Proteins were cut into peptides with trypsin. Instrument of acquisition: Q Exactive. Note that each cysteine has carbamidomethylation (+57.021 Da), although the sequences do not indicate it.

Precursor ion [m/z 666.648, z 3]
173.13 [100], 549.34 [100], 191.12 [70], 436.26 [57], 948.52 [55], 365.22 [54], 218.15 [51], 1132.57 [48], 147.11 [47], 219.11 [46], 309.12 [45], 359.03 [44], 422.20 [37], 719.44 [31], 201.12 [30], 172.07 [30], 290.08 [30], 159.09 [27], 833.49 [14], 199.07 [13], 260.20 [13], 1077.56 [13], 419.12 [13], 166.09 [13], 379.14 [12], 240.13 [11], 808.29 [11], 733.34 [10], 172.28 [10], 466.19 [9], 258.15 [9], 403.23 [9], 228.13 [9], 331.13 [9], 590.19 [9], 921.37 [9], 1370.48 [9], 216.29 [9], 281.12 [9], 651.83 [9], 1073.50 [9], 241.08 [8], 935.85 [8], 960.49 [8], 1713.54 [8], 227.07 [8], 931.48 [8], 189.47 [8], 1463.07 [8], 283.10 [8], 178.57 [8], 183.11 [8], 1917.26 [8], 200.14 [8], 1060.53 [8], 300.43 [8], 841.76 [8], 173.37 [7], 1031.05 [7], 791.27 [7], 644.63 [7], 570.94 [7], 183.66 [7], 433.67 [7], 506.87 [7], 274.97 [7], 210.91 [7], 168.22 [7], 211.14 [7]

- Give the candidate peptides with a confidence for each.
  AFCEEGNIEDNGILAFAK
Estimated confidence: very high

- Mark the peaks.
  - 147.11: y1
- 172.07: int GN
- 183.11: y3++
- 191.12: a2
- 200.14: y2-H2O
- 201.12: y2-NH3
- 218.15: y2
- 219.11: b2
- 228.13: int NI
- 290.08: int CE
- 365.22: y3
- 379.14: b3
- 403.23: int LAFA
- 419.12: int CEE
- 436.26: y4
- 549.34: y5
- 719.44: y7
- 791.27: b7-NH3
- 808.29: b7
- 833.49: y8
- 921.37: b8
- 931.48: y9-NH3
- 948.52: y9
- 1060.53: y10-NH3
- 1077.56: y10

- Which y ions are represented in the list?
  y1, y2, y3, y4, y5, y7, y8, y9 and y10.

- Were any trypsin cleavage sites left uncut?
  Zero missed sites.

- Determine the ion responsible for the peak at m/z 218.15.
  m/z 218.15 is assigned as y2, that is, the last 2 residues (AK), charge 1+.

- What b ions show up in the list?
  b2, b3, b7 and b8.